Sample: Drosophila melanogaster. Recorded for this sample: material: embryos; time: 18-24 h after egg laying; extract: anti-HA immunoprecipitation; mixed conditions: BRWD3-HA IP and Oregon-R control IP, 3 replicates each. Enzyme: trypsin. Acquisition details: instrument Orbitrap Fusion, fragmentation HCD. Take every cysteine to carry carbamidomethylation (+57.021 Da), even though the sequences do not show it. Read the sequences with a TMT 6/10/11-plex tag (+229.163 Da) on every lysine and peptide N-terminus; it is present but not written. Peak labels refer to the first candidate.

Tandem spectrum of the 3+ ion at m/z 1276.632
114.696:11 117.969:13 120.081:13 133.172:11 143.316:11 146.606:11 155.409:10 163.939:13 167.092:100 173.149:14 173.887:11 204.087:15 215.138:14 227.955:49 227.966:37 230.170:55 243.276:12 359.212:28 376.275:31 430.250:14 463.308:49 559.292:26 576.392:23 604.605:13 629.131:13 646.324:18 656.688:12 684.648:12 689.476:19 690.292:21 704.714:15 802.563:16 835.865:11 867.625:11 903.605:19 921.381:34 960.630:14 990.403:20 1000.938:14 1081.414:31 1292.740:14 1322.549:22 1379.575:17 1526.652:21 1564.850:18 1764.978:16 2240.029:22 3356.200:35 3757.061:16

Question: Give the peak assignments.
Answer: tag ion 230.170, y2 463.308, b6 921.381, y1 376.275, b7 1081.414, b1 359.212, b3 559.292, y3 576.392, b9 1322.549, b11 1526.652, y6 903.605, y4 689.476, b4 646.324, b10 1379.575, y5 802.563, y7 960.630, b2 430.250, y11 1292.740, F immonium 120.081

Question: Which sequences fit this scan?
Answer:
1. EAESCDCLQGFQLTHSLDGGTGSGMGTLLISK: 0.99